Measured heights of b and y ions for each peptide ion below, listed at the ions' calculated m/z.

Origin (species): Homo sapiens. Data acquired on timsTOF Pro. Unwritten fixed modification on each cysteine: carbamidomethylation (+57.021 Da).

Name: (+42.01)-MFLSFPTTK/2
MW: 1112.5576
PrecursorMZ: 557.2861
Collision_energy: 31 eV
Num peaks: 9
321.1267 32 b(2)
349.2082 44 y(3)
434.2108 28 b(3)
446.2609 76 y(4)
521.2429 38 b(4)
593.3293 96 y(5)
680.3614 59 y(6)
793.4454 100 y(7)
940.5139 32 y(8)

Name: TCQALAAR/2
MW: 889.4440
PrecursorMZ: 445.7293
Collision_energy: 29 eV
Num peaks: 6
262.0856 57 b(2)
317.1932 35 y(3)
430.2773 62 y(4)
501.3144 45 y(5)
629.3729 100 y(6)
789.4036 39 y(7)

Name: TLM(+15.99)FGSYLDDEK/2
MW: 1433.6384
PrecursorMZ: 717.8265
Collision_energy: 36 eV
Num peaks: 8
362.1744 16 b(3)
506.2093 100 y(4)
619.2933 67 y(5)
782.3567 42 y(6)
869.3887 49 y(7)
926.4102 99 y(8)
1073.4786 38 y(9)
1220.5140 44 y(10)

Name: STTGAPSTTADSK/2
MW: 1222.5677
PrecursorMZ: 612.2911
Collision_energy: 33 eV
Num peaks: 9
347.1561 100 b(4)
418.1932 40 b(5)
602.2780 26 b(7)
622.3043 36 y(6)
709.3363 22 y(7)
806.3890 54 y(8)
877.4261 25 y(9)
934.4476 43 y(10)
1035.4952 52 y(11)

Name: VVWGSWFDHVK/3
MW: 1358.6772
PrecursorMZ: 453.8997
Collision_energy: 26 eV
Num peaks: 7
383.2401 99 y(3)
498.2671 100 y(4)
581.2775 82 y(9)++
645.3355 49 y(5)
831.4148 89 y(6)
918.4468 42 y(7)
975.4683 60 y(8)

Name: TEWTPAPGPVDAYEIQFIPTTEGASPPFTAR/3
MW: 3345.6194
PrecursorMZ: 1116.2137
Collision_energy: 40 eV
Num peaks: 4
686.3144 100 b(6)
688.3777 63 y(6)
1151.5367 12 b(11)
1514.6798 74 b(14)

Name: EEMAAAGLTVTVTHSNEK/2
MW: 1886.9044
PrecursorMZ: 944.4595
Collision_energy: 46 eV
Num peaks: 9
390.1329 100 b(3)
603.2443 86 b(6)
715.3369 68 y(6)
773.3498 37 b(8)
915.4531 70 y(8)
1014.5214 42 y(9)
1115.5691 63 y(10)
1228.6532 80 y(11)
1356.7118 26 y(13)

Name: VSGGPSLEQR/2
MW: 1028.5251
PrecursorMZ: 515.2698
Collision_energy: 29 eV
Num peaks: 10
244.1292 35 b(3)
301.1506 38 b(4)
303.1775 48 y(2)
432.2201 44 y(3)
545.3042 30 y(4)
632.3362 75 y(5)
729.3890 50 y(6)
786.4105 63 y(7)
843.4319 63 y(8)
930.4639 100 y(9)

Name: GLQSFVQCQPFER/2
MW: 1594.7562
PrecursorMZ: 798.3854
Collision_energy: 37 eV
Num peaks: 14
304.1616 60 y(2)
386.2034 40 b(4)
451.2299 51 y(3)
533.2719 33 b(5)
548.2827 57 y(4)
632.3402 53 b(6)
676.3413 31 y(5)
760.3988 47 b(7)
836.3719 66 y(6)
964.4305 100 y(7)
1048.4880 26 b(9)
1063.4989 31 y(8)
1210.5674 47 y(9)
1297.5994 38 y(10)

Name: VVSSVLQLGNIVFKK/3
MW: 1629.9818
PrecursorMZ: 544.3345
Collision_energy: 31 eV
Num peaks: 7
373.2082 90 b(4)
521.3446 61 y(4)
748.4716 100 y(6)
766.4639 73 y(14)++
805.4930 74 y(7)
918.5771 65 y(8)
1046.6357 58 y(9)